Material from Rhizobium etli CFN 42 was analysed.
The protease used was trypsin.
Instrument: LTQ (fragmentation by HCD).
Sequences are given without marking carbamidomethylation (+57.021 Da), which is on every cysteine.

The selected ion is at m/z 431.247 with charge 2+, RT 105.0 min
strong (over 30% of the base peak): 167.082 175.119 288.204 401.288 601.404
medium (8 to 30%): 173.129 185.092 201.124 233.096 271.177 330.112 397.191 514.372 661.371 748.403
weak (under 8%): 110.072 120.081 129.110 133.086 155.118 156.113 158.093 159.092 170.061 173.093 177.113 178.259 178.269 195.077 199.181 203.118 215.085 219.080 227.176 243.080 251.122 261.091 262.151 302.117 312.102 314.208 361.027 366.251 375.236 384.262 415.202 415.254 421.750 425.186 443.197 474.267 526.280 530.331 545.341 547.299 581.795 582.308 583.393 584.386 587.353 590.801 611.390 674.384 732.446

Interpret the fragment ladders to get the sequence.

The precursor is at m/z 431.247, its charge is 2+, and its neutral mass is 860.479 Da.

y ions: C-terminus first, starting mass water plus a proton (19.018):
y1 175.119: +156.101 = R
y2 288.204: +113.085 = L/I
y3 401.288: +113.084 = L/I
y4 530.331: +129.043 = E
y5 661.371: +131.040 = M
y6 748.403: +87.032 = S
Mass difference, last y ion to MH+: 113.08 = L/I

Calculated mass 860.479 Da; matched peptide LSMELLR. Caveat: nothing in these steps tells L from I.

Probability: 99%
Assignments: 158.093 -> y1-NH3, 173.129 -> a2, 175.119 -> y1, 201.124 -> b2, 271.177 -> y2-NH3, 288.204 -> y2, 384.262 -> y3-NH3, 401.288 -> y3, 443.197 -> b4-H2O, 530.331 -> y4, 661.371 -> y5, 748.403 -> y6